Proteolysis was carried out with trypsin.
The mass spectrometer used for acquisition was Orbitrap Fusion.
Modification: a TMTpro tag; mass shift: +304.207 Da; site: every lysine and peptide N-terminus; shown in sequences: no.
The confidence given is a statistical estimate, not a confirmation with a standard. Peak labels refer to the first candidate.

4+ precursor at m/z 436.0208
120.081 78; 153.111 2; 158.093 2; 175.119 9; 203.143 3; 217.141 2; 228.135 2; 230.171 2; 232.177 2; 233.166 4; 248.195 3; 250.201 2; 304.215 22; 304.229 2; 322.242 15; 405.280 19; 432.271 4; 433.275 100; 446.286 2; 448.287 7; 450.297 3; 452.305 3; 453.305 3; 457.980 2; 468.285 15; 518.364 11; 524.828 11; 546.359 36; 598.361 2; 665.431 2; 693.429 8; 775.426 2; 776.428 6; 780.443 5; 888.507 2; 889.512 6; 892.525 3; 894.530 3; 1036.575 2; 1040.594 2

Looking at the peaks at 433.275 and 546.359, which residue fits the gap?
A residue mass of 113.084, that of leucine or isoleucine (L/I), matches the observed gap of 113.084.

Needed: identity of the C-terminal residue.
Arginine, R.

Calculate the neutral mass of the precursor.
The value is 1740.054 Da, the product of (m/z − 1.00728) and 4.

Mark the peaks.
{"175.12": "y(1)", "304.22": "y(2) 2+", "203.14": "y(2) 3+", "468.29": "y(6) 2+", "524.83": "y(7) 2+", "598.36": "y(8) 2+", "433.28": "b(1)", "546.36": "b(2)", "693.43": "b(3)", "158.09": "y(1)-NH3", "405.28": "a(1)", "518.36": "a(2)", "665.43": "a(3)", "228.14": "internal LGG", "120.08": "imm. F"}

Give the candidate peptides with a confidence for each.
QIFLGGVDKR
Probability: 0.99

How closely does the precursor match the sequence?
That is an error of -0.1 ppm, since the calculated m/z is 436.0209.

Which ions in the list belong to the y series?
y1, y2, y6, y7 and y8.

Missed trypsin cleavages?
1 in total, after K9.

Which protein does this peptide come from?
ADP/ATP translocase 2 (Slc25a5, P51881), residues 97 to 106.